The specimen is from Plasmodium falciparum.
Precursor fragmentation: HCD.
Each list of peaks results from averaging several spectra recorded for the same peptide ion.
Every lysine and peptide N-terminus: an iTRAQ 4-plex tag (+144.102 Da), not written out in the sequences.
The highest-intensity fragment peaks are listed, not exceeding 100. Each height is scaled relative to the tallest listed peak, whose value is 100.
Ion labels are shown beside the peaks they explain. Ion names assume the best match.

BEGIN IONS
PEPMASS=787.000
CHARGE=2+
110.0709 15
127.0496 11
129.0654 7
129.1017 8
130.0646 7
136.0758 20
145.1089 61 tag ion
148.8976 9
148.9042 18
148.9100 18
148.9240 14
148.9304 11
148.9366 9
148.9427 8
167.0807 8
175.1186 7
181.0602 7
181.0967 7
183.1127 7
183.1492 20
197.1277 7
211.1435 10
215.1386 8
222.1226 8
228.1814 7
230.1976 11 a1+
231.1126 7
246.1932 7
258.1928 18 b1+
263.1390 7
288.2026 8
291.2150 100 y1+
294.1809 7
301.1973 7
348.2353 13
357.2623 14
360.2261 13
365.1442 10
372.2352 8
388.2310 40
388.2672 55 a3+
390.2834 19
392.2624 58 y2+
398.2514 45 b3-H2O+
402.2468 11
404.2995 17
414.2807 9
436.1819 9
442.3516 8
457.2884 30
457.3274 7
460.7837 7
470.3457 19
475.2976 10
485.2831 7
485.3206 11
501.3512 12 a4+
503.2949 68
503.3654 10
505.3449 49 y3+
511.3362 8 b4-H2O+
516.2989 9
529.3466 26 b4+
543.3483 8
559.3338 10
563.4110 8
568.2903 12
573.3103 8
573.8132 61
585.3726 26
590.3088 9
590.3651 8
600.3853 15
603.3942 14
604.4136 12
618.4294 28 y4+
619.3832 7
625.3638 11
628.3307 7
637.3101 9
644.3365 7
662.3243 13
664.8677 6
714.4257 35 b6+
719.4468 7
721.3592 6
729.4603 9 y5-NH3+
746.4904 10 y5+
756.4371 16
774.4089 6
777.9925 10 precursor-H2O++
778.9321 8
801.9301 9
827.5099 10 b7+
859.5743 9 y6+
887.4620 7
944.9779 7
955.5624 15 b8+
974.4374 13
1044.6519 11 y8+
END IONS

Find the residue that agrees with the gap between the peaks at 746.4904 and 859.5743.
The match is leucine or isoleucine (L/I): gap 113.0839, residue mass 113.0841.

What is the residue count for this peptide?
Residues: 12.

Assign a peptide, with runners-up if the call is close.
LGTLGQLQILTK
Estimated probability: 99%

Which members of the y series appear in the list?
y1, y2, y3, y4, y5, y6 and y8.